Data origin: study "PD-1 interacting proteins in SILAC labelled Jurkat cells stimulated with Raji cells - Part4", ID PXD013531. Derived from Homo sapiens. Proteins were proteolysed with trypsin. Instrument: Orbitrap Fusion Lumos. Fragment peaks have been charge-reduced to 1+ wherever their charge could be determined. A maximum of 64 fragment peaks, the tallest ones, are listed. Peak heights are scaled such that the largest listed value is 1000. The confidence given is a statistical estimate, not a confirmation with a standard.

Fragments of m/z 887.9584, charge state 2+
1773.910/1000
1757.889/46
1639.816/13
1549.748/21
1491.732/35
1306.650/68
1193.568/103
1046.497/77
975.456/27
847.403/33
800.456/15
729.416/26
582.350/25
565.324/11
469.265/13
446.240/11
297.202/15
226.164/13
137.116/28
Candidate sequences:
* K(+8)FNALFAQGNYSEAAK(+8) (99%)
Modified residues: a heavy SILAC label on K1 and a heavy SILAC label on K16
Formula: C68[13C]12H119N17[15N]4O24
Bonds covered: 8 of 15
Neutral mass: 1773.902 Da
Residues whose order the peaks leave open: K1-F2, N3-A4, G9-E13, A15-K16
Ion assignments: 137.116 y1-H2O | 226.164 y2 | 297.202 y3 | 446.240 int(FNAL) | 469.265 b4 | 565.324 b5-NH3 | 582.350 b5 | 729.416 b6 | 800.456 b7 | 847.403 y8 | 975.456 y9 | 1046.497 y10 | 1193.568 y11 | 1306.650 y12 | 1491.732 y14 | 1549.748 b14